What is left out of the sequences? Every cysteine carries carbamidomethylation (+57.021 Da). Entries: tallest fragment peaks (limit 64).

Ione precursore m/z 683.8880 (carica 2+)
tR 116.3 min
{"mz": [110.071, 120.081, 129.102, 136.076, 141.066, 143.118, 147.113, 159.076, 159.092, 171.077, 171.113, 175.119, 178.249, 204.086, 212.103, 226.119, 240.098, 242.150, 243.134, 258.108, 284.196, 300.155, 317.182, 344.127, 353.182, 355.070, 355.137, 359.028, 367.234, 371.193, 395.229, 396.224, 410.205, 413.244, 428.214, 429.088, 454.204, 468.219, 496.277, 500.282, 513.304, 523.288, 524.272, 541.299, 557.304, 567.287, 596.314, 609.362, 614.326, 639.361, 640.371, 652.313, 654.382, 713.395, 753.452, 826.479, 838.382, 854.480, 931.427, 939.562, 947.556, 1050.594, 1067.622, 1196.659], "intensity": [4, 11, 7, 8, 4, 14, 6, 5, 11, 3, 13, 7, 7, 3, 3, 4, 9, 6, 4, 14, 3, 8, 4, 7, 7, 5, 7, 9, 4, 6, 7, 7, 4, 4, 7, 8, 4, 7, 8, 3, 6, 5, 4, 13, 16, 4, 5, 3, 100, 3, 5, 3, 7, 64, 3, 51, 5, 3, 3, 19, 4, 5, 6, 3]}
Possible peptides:
- GLEQLLVGGSH(ox)LK, 0.75
- something else, 0.25
What each peak is: 614.326 [y(6)]; 713.395 [y(7)]; 826.479 [y(8)]; 939.562 [y(9)]; 557.304 [y(5)]; 143.118 [a(2)]; 258.108 [int. EQ]; 541.299 [b(5)]; 171.113 [b(2)]; 240.098 [int. EQ-H2O]; 300.155 [b(3)]; 654.382 [b(6)]; 353.182 [int. LEQ-H2O]; 428.214 [b(4)]; 129.102 [y(1)-H2O]; 355.137 [int. GGSH(ox)]; 396.224 [y(3)-NH3]; 371.193 [int. LEQ]; 147.113 [y(1)]; 513.304 [a(5)]; 1067.622 [y(10)]; 242.150 [int. QL]; 596.314 [y(6)-H2O]; 523.288 [b(5)-H2O]; 1050.594 [y(10)-NH3]; 110.071 [immonium H]; 524.272 [b(5)-NH3]; 243.134 [int. LE]; 410.205 [b(4)-H2O]; 1196.659 [y(11)]; 500.282 [y(4)]; 753.452 [b(7)]

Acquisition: The biological source of the sample is Homo sapiens. The sample: material: intervertebral disc; extract: 4M guanidine hydrochloride extract, tryptic peptides; fraction: high pH reversed-phase fraction 2. Peptides were produced with trypsin as the protease. Setup: Orbitrap Fusion Lumos, HCD.